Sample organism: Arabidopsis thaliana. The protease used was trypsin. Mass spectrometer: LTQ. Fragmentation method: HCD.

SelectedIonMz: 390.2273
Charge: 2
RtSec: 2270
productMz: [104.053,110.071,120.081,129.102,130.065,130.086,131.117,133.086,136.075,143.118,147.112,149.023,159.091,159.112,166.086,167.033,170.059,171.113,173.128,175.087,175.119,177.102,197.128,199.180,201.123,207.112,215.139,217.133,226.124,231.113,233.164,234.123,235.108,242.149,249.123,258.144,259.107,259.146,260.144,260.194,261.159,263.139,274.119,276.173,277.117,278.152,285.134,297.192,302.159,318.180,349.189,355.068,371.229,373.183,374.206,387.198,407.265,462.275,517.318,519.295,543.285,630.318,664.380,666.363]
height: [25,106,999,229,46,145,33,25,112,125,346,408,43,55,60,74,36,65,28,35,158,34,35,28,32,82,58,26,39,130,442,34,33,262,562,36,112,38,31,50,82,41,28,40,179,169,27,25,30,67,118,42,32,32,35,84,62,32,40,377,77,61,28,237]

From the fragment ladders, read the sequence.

Neutral precursor mass: 778.440 Da, from m/z 390.2273 at charge 2+.

y ladder, starting at 19.018 for water plus a proton, read from the C-terminus:
y1 147.112: +128.094 = K
y2 278.152: +131.040 = M
y3 349.189: +71.037 = A
y4 462.275: +113.086 = L/I
y5 519.295: +57.020 = G
y6 666.363: +147.068 = F
Spacing between the final y ion and MH+: 113.08 = L/I

b series, reading in from the N-terminus, initial value a proton (1.007):
b2 261.159: +260.152 = a gap that could be F + L/I
b3 318.180: +57.021 = G

The spectrum is assigned to LFGLAMK, calculated mass 778.441 Da. The steps do not tell L from I, so the letters chosen there are not shown by the ladders.

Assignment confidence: very strong
Ions assigned: imm M at 104.053, imm F at 120.081, y(1)-H2O at 129.102, y(1)-NH3 at 130.086, internal GL-CO at 143.118, y(1) at 147.112, internal GL at 171.113, a(2) at 233.164, internal GLA at 242.149, y(2)-H2O at 260.144, b(2) at 261.159, y(2) at 278.152, b(3) at 318.180, y(3) at 349.189, y(4) at 462.275, y(5) at 519.295, y(6) at 666.363